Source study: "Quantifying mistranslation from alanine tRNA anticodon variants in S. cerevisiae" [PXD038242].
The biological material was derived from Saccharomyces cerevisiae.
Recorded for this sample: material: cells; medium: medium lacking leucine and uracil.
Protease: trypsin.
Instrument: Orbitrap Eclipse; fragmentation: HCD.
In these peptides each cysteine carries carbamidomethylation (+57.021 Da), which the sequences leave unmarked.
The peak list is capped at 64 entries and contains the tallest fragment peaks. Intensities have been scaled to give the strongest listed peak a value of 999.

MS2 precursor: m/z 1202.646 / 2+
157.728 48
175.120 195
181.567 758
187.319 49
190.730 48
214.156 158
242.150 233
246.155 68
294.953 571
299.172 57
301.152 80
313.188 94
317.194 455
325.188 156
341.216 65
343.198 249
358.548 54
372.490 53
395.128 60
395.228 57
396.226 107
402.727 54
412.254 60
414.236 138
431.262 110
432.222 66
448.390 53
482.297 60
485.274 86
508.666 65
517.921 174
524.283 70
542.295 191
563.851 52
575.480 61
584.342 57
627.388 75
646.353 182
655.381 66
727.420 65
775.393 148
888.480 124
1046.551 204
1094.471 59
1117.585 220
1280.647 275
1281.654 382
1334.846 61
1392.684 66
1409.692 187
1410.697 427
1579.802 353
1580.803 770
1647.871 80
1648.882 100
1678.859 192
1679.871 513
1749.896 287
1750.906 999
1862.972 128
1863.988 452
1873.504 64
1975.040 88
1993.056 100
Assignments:
y1 +R: 175.12
y2 +A: 246.16
y3 +A: 317.19
y4 +D: 432.22
y6 +TL: 646.35
y7 +E: 775.39
y8 +L: 888.48
y10 +SA: 1046.55
y11 +A: 1117.59
y12 +Y: 1280.65
y13 +E: 1409.69
y14 +K(+42.01): 1579.80
y15 +V: 1678.86
y16 +A: 1749.90
y17 +I: 1862.97
b2 +K(+42.01)A: 242.15
b3 +T: 343.20
b4 +A: 414.24
b5 +Q: 542.30
b6 +I: 655.38
b3-H2O: 325.19
b4-H2O: 396.23
b5-H2O: 524.28
a2: 214.16
internal TAQ: 301.15
internal AQI: 313.19
internal AVK(+42.01): 341.22
internal QIAV: 412.25
y12 isotope: 1281.65
Top hit: K(+42.01)ATAQIAVK(+42.01)EYASALETLDAAR 90%
Formula: C105H174N28O36
Calculated mass: 2403.2646 Da
Bond coverage: 18 of 21
Protein: Heat shock protein STI1 (STI1, P15705)
Protein positions: 470-491
Precursor neutral mass: 2403.277 Da
Order not shown by the fragments: K1-A2, S13-A14, T17-L18